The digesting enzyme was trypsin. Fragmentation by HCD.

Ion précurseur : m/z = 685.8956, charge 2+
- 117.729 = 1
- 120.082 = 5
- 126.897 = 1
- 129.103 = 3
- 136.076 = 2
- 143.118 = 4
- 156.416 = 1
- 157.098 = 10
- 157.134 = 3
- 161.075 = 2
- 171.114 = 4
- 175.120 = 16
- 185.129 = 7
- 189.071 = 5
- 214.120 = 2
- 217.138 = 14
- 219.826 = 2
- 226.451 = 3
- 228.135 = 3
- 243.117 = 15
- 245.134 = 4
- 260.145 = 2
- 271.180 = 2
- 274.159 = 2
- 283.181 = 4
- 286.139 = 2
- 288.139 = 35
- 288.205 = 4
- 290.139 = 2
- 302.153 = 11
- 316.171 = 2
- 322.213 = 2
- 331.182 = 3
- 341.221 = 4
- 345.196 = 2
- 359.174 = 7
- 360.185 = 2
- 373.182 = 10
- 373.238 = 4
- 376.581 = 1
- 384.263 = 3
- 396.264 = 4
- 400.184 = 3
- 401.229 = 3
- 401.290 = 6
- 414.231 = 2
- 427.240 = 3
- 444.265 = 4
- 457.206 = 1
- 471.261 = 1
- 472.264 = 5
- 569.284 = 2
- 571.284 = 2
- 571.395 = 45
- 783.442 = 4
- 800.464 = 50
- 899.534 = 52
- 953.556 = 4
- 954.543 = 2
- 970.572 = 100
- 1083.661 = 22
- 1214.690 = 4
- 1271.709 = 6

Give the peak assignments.
a2	129.103
internal AV-CO	143.118
b2	157.098
internal IA-CO	157.134
internal GM-CO	161.075
internal AV	171.114
y1	175.120
internal IA	185.129
internal GM	189.071
internal VN	214.120
internal MI-CO	217.138
internal MI	245.134
a3	260.145
y2-NH3	271.180
internal DGI	286.139
b3	288.139
y2	288.205
internal GMI	302.153
internal MIA	316.171
y3-NH3	384.263
internal AVND	400.184
b4	401.229
y3	401.290
a5	444.265
b5	472.264
y5	571.395
y7-NH3	783.442
y7	800.464
y8	899.534
y9-NH3	953.556
y9	970.572
y10	1083.661
y11	1214.690
y12	1271.709

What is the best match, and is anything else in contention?
VGMIAVNDGILLR
Chance of being right: 99%

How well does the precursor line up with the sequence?
With a calculated m/z of 685.8949, the error comes to +1.1 ppm.

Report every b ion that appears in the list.
b2, b3, b4 and b5.